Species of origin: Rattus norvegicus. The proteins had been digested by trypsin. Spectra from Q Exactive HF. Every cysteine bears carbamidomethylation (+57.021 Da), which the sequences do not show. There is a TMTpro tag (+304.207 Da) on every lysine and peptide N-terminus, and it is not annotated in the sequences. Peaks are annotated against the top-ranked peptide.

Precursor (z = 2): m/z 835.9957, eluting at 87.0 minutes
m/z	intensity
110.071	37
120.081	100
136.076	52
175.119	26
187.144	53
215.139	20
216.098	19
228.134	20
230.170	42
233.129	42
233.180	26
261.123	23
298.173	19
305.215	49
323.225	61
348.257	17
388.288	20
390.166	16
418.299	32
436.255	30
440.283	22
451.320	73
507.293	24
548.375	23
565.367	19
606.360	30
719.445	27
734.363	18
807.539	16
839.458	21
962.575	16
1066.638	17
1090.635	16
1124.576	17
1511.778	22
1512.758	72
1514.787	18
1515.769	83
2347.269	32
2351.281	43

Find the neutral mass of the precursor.
1669.977 Da, which is the difference m/z − 1.00728 multiplied by 2.

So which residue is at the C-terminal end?
K, lysine.

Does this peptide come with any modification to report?
No.

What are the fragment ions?
451.320 → y1 +K
839.458 → y4 +EQM
436.255 → b1 +M
507.293 → b2 +A
606.360 → b3 +V
719.445 → b4 +L
305.215 → tag ion

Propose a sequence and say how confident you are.
- MAVLLEQMK (near certain)

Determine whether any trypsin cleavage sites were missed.
The peptide contains none.